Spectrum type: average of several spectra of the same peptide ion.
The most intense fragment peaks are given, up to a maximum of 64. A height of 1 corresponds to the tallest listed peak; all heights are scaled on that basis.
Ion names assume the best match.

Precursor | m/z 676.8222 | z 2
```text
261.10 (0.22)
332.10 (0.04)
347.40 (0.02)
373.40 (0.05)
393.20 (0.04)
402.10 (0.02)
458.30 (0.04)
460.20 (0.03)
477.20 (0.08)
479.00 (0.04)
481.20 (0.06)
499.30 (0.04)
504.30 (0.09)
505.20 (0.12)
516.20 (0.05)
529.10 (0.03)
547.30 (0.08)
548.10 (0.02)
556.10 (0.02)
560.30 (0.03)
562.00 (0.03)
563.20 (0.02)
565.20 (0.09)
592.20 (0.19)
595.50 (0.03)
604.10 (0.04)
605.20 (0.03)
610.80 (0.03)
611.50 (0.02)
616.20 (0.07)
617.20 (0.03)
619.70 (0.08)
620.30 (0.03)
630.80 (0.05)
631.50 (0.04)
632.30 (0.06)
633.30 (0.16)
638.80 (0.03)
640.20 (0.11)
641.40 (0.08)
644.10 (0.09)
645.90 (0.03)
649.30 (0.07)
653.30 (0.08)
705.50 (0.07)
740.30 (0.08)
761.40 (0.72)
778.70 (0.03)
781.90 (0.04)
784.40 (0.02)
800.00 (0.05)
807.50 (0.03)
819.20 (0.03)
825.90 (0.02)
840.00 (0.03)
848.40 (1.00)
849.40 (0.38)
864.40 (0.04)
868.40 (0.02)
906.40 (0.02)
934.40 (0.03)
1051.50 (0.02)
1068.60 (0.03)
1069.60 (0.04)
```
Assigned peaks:
373.40: y3+ +VVR
504.30: y4+ +M
633.30: y5+ +E
761.40: y7+ +GA
848.40: y8+ +S
261.10: b2+ +ME
505.20: b4+ +ML
592.20: b5+ +S
649.30: b6+ +G
477.20: a4+
Proposed peptide: MEMLSGAEMVVR
How sure: 99%
Other contenders: none
Elemental formula: C55H97N15O18S3; Share of listed intensity explained: 51%; Backbone bonds with an ion: 7 of 11; Organism: Escherichia coli; Order not fixed by the main ion series: M1-E2, M3-L4, V10-R12

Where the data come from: The sample was obtained from Escherichia coli. Fragmentation: CID. Low-resolution MS/MS; allow 0.5 m/z on fragment masses.